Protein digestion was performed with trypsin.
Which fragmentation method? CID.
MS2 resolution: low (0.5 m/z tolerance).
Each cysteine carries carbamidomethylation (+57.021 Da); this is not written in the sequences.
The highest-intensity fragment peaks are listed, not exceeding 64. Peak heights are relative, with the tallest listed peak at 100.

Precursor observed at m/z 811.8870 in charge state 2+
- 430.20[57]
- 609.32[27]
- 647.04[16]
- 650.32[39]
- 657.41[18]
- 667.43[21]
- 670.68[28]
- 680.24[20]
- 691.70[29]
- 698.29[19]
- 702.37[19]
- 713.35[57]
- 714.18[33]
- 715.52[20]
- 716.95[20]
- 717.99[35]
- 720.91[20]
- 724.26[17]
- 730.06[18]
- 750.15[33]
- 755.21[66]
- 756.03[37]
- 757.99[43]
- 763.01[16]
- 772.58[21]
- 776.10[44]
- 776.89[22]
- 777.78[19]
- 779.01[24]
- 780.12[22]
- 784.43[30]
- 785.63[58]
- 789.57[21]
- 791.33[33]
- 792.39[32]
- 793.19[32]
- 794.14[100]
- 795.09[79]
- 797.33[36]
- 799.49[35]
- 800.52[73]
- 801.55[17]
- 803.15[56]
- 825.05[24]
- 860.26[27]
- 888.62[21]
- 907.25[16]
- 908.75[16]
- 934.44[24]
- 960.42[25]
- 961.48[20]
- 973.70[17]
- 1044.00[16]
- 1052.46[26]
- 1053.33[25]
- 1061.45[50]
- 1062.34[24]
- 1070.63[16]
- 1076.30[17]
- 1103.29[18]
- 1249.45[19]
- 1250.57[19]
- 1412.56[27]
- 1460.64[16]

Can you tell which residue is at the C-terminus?
Arginine (R)

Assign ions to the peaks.
430.20 is y4, 650.32 is y6, 797.33 is y7, 960.42 is y8, 1061.45 is y9, 1249.45 is y11, 1412.56 is y12, 755.21 is y13^2+, 803.15 is precursor-18^2+, 1062.34 is y9 13C, 1250.57 is y11 13C

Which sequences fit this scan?
LPYGMTYFGYPTGR (very high, 99%)

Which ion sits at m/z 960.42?
The ion y8 gives the peak at m/z 960.42; it corresponds to the last 8 residues (YFGYPTGR), charge 1+.

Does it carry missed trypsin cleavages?
No missed sites.